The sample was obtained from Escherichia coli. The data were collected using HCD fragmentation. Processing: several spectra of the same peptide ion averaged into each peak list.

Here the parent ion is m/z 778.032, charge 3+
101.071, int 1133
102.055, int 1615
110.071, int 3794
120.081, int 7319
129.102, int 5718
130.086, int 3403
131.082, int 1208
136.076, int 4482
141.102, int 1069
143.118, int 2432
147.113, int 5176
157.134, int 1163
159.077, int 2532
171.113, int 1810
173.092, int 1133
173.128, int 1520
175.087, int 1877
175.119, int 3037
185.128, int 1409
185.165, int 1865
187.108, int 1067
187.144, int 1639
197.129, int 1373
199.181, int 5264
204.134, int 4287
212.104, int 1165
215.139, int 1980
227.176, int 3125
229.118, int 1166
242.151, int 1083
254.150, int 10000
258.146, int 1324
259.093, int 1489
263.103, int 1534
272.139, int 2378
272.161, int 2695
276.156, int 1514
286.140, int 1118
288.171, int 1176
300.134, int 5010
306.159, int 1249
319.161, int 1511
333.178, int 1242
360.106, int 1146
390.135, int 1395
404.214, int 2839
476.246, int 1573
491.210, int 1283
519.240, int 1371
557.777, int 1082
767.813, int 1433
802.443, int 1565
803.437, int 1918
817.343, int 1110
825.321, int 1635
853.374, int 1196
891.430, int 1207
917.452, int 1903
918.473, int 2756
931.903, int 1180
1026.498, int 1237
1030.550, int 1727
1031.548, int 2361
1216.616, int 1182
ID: GTLLVGM(+15.99)EGTYPPFSFQGDDGK
Confidence: 0.90
Next best: none close
Modifications: oxidation on M7
Theoretical neutral mass: 2331.0729 Da
Bonds covered: 7 of 21
Residues whose order the peaks leave open: G1-T2, L4-F14, S15-Q17, G18-D19
Fragment matches: 147.113: y1 | 204.134: y2 | 319.161: y3 | 491.210: y5 | 853.374: y8 | 159.077: b2 | 272.161: b3 | 129.102: y1-H2O | 130.086: y1-NH3 | 187.108: y2-NH3 | 254.150: b3-H2O | 131.082: a2 | 101.071: imm. Q | 102.055: imm. E | 120.081: imm. F | 136.076: imm. Y